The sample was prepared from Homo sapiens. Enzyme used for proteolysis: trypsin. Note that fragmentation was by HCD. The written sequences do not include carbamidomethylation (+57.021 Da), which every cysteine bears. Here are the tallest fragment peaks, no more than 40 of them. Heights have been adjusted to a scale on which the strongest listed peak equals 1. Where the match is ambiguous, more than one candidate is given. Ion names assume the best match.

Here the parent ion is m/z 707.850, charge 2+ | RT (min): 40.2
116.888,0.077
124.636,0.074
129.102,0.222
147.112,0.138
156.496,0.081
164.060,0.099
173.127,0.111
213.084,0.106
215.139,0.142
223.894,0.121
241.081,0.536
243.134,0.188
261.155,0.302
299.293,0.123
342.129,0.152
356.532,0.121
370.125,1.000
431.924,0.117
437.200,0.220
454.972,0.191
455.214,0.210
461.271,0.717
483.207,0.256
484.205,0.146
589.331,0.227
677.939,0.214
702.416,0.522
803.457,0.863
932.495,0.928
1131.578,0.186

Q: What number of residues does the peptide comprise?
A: The peptide is 12 residues long.

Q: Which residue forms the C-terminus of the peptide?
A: Lysine, K.

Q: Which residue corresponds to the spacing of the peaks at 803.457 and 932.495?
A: Gap: 129.038 | Match: glutamate (E) | Residue mass: 129.043

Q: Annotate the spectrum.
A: [(129.102, "y1-18"), (147.112, "y1"), (213.084, "a2"), (215.139, "internal-TL"), (241.081, "b2"), (243.134, "internal-EL"), (261.155, "y2"), (342.129, "a3"), (370.125, "b3"), (455.214, "a4"), (461.271, "y4"), (483.207, "b4"), (589.331, "y5"), (702.416, "y6"), (803.457, "y7"), (932.495, "y8")]

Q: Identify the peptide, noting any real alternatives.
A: {"(pyro)-QEELETLQSINK": "90%"}

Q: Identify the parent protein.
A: Calcium-binding and coiled-coil domain-containing protein 2 (CALCOCO2, Q13137), residues 181 to 192.

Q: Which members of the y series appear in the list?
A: y1, y2, y4, y5, y6, y7 and y8.